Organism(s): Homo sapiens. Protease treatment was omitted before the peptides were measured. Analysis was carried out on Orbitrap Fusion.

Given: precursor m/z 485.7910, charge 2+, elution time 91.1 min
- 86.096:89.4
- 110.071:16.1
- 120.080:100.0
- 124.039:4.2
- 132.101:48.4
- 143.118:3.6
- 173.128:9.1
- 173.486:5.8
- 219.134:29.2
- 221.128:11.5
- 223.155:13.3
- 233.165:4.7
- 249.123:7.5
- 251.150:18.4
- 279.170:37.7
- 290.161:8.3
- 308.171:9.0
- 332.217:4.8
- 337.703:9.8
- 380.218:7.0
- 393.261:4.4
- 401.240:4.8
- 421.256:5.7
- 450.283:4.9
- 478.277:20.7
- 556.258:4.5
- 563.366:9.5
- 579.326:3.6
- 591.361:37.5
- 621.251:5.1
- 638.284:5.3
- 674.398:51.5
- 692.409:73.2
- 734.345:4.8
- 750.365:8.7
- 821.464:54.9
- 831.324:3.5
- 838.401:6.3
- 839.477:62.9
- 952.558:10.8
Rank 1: HLGIGITFI [confident]
Modified residues: none; Mass error: +2.8 ppm; Share of listed intensity explained: 86%; Bond coverage: 7 of 8; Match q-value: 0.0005; From protein: Arf-GAP with Rho-GAP domain, ANK repeat and PH domain-containing protein 1 (ARAP1, Q96P48); Location: 475-483; Species: Homo sapiens; Stretches of unproven order: H1-L2
Marked peaks:
120.080	imm F
86.096	imm L/I
692.409	b7
839.477	b8
821.464	b8-H2O
674.398	b7-H2O
132.101	y1
279.170	y2
591.361	b6
478.277	b5
251.150	b2
110.071	imm H
223.155	a2
221.128	internal TF-CO
337.703	b7-H2O 2+
563.366	a6
308.171	b3
290.161	b3-H2O
249.123	internal TF
380.218	y3
421.256	b4
450.283	a5
393.261	a4